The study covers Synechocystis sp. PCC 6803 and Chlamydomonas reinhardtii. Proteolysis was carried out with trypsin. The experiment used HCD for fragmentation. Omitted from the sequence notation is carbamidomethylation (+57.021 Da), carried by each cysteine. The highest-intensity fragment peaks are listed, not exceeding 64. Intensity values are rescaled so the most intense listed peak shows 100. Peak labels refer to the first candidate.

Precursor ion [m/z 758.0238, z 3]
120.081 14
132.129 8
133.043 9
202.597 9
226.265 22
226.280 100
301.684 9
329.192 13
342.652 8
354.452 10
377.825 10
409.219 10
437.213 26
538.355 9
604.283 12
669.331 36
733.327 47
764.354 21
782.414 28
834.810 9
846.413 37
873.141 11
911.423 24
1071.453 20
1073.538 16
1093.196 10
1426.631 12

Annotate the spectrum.
  329.192 y3
  604.283 y5
  733.327 y6
  846.413 y7
  1073.538 y9
  437.213 b4
  764.354 b7
  911.423 b8
  1071.453 b9
  1426.631 b12
  669.331 y6-CH4SO
  782.414 y7-CH4SO
  409.219 a4
  120.081 F immonium
  133.043 C(cam) immonium

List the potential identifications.
DALHPTEFCQNLLEQM(+15.99)GPR 99%

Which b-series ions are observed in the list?
b4, b7, b8, b9 and b12.

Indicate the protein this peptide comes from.
ADP,ATP carrier protein (CHLRE_08g358526v5, A8JID6, Chlamydomonas reinhardtii), residues 182 to 200.

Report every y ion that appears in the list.
y3, y5, y6, y7 and y9.